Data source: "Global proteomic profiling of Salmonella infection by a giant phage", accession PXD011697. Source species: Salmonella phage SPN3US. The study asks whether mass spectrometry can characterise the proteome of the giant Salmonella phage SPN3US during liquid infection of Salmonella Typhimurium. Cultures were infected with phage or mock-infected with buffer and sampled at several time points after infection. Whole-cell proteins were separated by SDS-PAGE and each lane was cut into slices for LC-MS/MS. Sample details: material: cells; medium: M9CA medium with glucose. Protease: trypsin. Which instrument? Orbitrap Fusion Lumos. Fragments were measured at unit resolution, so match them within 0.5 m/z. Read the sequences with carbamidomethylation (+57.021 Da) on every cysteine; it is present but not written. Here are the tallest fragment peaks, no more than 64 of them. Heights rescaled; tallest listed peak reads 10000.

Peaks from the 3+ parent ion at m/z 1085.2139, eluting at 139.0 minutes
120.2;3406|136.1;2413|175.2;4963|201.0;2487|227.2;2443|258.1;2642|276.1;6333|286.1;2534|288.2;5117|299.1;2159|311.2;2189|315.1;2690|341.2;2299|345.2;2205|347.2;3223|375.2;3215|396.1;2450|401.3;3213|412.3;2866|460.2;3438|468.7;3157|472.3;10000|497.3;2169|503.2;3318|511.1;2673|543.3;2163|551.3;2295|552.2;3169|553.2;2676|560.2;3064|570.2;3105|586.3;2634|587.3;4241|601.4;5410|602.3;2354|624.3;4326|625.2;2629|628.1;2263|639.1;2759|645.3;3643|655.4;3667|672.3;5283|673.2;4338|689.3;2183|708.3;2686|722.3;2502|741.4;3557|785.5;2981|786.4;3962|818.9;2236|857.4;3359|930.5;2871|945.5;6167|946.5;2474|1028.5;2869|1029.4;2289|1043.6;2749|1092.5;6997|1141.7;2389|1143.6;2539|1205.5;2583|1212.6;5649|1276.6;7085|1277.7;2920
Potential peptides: {"AGM[+15.9949]VQGLLQEFSLSSQEGVALM[+15.9949]CLAEALLR": "almost certain, 99%"}
PTMs: oxidation on M3 and oxidation on M22 | Elemental formula: C139H233N37O46S3 | Theoretical neutral mass: 3252.6193 Da | Precursor error: +0.2 ppm | Explained intensity: 45% | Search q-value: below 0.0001 | Residues whose order the peaks leave open: A1-M3, Q9-E10, F11-V19
Explained peaks:
120.2;3406 "F immonium"|136.1;2413 "unknown"|175.2;4963 "y1"|201.0;2487 "unknown"|227.2;2443 "unknown"|258.1;2642 "b3-H2O"|276.1;6333 "b3"|286.1;2534 "unknown"|288.2;5117 "y2"|299.1;2159 "unknown"|311.2;2189 "unknown"|315.1;2690 "unknown"|341.2;2299 "unknown"|345.2;2205 "unknown"|347.2;3223 "unknown"|375.2;3215 "b4"|396.1;2450 "unknown"|401.3;3213 "y3"|412.3;2866 "unknown"|460.2;3438 "unknown"|468.7;3157 "unknown"|472.3;10000 "y4"|497.3;2169 "unknown"|503.2;3318 "b5"|511.1;2673 "unknown"|543.3;2163 "unknown"|551.3;2295 "unknown"|552.2;3169 "unknown"|553.2;2676 "unknown"|560.2;3064 "b6"|570.2;3105 "unknown"|586.3;2634 "unknown"|587.3;4241 "unknown"|601.4;5410 "y5"|602.3;2354 "y5+i"|624.3;4326 "unknown"|625.2;2629 "unknown"|628.1;2263 "unknown"|639.1;2759 "unknown"|645.3;3643 "unknown"|655.4;3667 "y6-NH3 or b7-H2O"|672.3;5283 "y6"|673.2;4338 "unknown"|689.3;2183 "unknown"|708.3;2686 "unknown"|722.3;2502 "unknown"|741.4;3557 "unknown"|785.5;2981 "y7"|786.4;3962 "b8"|818.9;2236 "unknown"|857.4;3359 "unknown"|930.5;2871 "unknown"|945.5;6167 "y8"|946.5;2474 "y8+i"|1028.5;2869 "unknown"|1029.4;2289 "unknown"|1043.6;2749 "b10"|1092.5;6997 "y9"|1141.7;2389 "unknown"|1143.6;2539 "unknown"|1205.5;2583 "y10"|1212.6;5649 "unknown"|1276.6;7085 "y11"|1277.7;2920 "unknown"